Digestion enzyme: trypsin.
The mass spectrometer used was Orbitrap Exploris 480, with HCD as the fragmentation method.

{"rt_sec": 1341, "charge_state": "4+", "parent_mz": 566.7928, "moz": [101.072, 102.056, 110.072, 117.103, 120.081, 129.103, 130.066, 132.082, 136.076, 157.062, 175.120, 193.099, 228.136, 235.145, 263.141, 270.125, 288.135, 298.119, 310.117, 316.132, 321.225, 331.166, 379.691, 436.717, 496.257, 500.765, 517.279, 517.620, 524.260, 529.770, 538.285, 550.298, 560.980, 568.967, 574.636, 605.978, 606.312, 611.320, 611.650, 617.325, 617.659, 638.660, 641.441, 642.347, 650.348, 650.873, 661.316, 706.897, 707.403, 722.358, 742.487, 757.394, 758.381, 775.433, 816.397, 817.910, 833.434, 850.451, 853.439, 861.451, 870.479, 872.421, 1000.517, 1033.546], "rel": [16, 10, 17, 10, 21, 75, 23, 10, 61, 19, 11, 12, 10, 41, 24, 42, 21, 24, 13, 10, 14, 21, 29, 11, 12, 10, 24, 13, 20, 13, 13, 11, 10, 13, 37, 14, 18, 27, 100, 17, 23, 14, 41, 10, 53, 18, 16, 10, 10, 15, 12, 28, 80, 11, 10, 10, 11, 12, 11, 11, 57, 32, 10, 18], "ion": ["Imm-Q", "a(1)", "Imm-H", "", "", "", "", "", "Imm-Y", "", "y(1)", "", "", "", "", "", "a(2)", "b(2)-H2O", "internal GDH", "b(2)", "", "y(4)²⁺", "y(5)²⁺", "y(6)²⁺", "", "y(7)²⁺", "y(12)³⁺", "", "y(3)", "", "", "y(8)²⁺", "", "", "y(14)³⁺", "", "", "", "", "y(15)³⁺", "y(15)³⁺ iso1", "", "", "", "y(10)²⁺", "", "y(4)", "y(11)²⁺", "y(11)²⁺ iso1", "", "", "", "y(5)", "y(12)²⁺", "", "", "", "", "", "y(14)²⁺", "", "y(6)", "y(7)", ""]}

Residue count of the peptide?
Its length is 18 residues.

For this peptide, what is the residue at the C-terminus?
Residue: arginine (R).

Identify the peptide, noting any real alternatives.
EWVQGDHLTVVKNPHYWR
ID confidence: firm
Another precursor seems to contribute: GYKFPEYATPIKVGK [z=3] - b(4) 496.257, y(6) 641.441, b(6) 722.358, y(7) 742.487